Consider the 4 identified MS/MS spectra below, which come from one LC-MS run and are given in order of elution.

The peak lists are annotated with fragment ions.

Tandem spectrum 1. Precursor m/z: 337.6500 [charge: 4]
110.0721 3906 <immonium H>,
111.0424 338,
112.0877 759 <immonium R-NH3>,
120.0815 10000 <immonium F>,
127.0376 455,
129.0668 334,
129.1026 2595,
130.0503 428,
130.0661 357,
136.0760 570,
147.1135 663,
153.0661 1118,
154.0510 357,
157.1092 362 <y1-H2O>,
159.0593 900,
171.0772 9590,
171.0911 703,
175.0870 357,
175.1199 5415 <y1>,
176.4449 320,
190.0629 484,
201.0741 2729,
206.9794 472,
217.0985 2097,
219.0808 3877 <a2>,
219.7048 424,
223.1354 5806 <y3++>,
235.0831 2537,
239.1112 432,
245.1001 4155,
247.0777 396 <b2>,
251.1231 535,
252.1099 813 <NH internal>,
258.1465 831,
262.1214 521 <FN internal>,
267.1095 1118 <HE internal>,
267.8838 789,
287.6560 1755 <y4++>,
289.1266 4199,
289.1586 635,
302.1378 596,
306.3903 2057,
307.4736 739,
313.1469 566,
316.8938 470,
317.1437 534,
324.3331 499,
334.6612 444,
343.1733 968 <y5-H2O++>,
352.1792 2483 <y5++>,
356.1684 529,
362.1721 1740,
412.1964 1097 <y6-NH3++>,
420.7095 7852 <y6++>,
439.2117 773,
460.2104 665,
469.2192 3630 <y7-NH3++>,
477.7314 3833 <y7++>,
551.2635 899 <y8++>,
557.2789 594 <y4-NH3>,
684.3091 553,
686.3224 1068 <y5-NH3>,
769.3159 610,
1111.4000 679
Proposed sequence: DMFNHEENRR
Confidence: 90%
Lower-ranked matches: n/a
Elemental formula: C54H82N20O19S
Species: Homo sapiens
Neutral mass: 1346.571 Da
Order taken from the database: D1-M2, N8-R9

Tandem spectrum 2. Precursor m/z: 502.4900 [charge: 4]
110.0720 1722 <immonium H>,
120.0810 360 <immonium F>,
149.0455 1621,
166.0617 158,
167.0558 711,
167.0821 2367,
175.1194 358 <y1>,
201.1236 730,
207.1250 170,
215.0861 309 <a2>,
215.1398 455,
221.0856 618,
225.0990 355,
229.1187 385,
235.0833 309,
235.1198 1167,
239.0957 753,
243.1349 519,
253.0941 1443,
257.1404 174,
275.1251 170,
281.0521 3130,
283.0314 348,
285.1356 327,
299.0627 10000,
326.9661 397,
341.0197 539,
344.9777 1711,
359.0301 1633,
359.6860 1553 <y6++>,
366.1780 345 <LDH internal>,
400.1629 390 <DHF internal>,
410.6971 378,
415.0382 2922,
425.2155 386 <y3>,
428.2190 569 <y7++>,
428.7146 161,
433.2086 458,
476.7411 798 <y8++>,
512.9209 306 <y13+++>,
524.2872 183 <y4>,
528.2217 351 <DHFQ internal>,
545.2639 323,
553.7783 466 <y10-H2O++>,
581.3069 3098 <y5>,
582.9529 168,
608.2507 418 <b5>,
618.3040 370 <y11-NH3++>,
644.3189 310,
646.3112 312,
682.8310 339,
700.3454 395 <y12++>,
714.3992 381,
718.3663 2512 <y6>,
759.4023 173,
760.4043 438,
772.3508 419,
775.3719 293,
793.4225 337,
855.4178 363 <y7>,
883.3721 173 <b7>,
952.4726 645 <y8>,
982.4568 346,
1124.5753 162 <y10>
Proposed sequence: (-17.03)-QMLDHFQATPHHGVYSR
Confidence: 99%
Lower-ranked matches: n/a
Elemental formula: C89H127N27O25S
Species: Homo sapiens
Neutral mass: 2005.931 Da
Order taken from the database: Q1-D4, F6-Q7, A8-T9, Y15-S16

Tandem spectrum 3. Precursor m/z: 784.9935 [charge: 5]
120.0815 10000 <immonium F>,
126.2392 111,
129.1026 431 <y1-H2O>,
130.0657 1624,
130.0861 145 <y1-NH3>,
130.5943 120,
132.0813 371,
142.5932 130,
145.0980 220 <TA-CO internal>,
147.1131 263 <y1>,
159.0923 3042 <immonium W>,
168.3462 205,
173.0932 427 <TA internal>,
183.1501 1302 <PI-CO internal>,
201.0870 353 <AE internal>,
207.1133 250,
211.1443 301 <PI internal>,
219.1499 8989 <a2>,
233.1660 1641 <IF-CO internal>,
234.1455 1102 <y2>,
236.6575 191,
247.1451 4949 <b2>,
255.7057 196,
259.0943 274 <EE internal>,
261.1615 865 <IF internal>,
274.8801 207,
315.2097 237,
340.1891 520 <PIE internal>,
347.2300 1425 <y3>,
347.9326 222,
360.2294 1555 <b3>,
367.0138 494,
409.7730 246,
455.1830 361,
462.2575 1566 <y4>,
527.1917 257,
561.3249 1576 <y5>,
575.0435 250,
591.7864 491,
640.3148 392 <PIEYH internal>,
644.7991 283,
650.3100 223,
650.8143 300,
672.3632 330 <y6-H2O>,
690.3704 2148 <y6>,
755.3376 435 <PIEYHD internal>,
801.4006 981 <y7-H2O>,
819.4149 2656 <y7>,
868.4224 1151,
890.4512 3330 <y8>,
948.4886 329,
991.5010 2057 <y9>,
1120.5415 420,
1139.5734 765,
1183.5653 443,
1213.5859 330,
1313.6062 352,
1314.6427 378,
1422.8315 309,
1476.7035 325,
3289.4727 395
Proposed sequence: FVIFPIEYHDIWQMYKKAEASFWTAEEVDLSK
Confidence: 90%
Lower-ranked matches: n/a
Elemental formula: C187H266N40O51S
Species: Homo sapiens
Neutral mass: 3919.931 Da
Order taken from the database: F1-V2, F4-W23

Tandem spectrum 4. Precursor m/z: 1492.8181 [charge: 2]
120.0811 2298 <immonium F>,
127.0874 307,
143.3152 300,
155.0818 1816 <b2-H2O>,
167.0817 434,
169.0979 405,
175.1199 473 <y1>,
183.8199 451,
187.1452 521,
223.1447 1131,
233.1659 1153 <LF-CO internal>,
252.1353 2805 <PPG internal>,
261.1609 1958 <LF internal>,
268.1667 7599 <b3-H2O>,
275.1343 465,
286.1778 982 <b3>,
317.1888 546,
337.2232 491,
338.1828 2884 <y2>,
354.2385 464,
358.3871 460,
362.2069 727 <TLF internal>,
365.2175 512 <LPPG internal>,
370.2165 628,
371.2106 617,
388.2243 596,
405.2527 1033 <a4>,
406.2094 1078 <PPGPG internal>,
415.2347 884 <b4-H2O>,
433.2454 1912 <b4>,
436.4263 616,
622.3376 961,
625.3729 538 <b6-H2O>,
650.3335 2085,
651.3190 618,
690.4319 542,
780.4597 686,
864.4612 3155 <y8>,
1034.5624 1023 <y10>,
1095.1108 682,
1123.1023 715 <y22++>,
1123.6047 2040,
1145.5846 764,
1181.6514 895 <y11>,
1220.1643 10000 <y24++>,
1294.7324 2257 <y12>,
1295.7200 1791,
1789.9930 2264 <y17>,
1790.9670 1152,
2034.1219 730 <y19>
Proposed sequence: ATLFLPPGPGPFPGIIDIFGIGGGLLEYR
Confidence: 90%
Lower-ranked matches: n/a
Elemental formula: C145H218N32O36
Species: Homo sapiens
Neutral mass: 2983.622 Da
Order taken from the database: A1-L3, G8-G10, P11-F12, P13-D17, G20-I21, G22-E27

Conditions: The origin of the sample is Homo sapiens. The proteins underwent trypsin digestion. Fragment ions were generated by HCD.